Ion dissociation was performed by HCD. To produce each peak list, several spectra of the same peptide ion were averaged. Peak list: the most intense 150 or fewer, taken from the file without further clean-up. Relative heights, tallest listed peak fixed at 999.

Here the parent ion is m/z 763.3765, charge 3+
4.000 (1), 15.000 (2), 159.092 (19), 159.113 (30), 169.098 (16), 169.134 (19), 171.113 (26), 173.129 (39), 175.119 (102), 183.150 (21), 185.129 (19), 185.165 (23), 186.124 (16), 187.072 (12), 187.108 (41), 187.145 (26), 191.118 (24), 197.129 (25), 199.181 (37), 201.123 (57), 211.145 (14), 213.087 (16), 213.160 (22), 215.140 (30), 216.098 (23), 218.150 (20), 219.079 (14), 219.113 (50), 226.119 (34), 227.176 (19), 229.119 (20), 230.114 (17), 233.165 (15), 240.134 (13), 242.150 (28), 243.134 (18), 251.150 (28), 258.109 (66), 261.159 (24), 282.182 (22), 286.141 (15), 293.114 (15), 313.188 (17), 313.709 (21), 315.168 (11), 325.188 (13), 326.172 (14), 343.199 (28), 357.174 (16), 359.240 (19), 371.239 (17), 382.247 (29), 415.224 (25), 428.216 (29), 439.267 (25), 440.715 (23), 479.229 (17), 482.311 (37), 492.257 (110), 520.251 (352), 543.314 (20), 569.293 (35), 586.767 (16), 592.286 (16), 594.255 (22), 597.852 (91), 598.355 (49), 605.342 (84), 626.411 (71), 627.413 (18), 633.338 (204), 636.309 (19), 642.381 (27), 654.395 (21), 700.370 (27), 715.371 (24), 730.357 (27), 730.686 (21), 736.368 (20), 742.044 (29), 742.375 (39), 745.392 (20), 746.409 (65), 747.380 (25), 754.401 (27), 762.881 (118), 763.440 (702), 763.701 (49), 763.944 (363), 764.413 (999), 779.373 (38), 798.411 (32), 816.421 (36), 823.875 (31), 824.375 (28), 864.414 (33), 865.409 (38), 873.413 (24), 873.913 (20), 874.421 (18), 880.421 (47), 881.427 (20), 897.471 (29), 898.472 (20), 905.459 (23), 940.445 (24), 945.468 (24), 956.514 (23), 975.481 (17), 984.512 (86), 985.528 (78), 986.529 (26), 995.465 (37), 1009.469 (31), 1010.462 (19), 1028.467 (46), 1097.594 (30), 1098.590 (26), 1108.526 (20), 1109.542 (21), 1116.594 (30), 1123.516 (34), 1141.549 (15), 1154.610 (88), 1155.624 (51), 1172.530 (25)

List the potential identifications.
VSLDKVIETMYETGKDM[Oxidation]NAK
Reliability: 99%
Next best: none found

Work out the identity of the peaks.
[(159.113, "a2+"), (169.098, "b2-H2O+"), (187.108, "b2+"), (201.123, "y2-NH3+"), (218.150, "y2+"), (282.182, "b3-H2O+"), (315.168, "y3-NH3+"), (415.224, "b4+"), (440.715, "y8++"), (479.229, "y4+"), (543.314, "b5+"), (586.767, "y10++"), (594.255, "y5+"), (642.381, "b6+"), (715.371, "y7-CH4SO+"), (730.357, "y19+++"), (730.686, "y19+++ M+1"), (742.044, "precursor-CH4SO+++"), (742.375, "precursor-CH4SO+++ M+1"), (779.373, "y7+"), (816.421, "y8-CH4SO+"), (823.875, "y14++"), (824.375, "y14++ M+1"), (864.414, "y15-H2O++"), (873.413, "y15++"), (873.913, "y15++ M+1"), (874.421, "y15++ M+2"), (880.421, "y8+"), (881.427, "y8+ M+1"), (905.459, "b16++"), (945.468, "y9-CH4SO+"), (1009.469, "y9+"), (1010.462, "y9+ M+1"), (1108.526, "y10-CH4SO+"), (1109.542, "y10-CH4SO+ M+1"), (1116.594, "b10+"), (1172.530, "y10+")]